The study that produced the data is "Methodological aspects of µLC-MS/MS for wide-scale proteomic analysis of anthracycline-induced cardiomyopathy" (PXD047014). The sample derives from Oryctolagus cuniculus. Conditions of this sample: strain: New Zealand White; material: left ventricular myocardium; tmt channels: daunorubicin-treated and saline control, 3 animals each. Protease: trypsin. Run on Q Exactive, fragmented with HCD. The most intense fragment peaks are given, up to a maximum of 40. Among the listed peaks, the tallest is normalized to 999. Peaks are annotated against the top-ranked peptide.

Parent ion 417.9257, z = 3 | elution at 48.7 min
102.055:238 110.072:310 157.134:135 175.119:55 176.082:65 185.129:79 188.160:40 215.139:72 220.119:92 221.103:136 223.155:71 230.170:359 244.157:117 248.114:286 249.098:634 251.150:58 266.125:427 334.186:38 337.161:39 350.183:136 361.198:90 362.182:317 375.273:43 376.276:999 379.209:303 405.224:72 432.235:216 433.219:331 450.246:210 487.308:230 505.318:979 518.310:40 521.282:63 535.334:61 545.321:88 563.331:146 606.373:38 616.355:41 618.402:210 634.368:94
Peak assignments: 376.276 y1 +K[+229.1629], 505.318 y2 +E, 618.402 y3 +L, 266.125 b2 +QH, 379.209 b3 +I, 450.246 b4 +A, 563.331 b5 +L, 634.368 b6 +A, 487.308 y2-18, 244.157 y2-18^2+, 248.114 b2-18, 249.098 b2-17, 361.198 b3-18, 362.182 b3-17, 432.235 b4-18, 433.219 b4-17, 545.321 b5-18, 616.355 b6-18, 535.334 a5, 606.373 a6, 157.134 internal IA-28, 185.129 internal IA, 223.155 internal HI-28, 251.150 internal HI, 102.055 imm. E, 110.072 imm. H, 230.170 cleaved tag
Leading candidate: QHIALALEK[+229.1629]
Match probability: 0.99
Could also be: -
Mods: a TMT 6/10/11-plex tag on K9; Chemical formula: C54[13C]4H99N14[15N]O15; Calculated mass: 1250.7550 Da; Error: +0.2 ppm; Bonds covered: 7 of 8; Stretches of unproven order: Q1-H2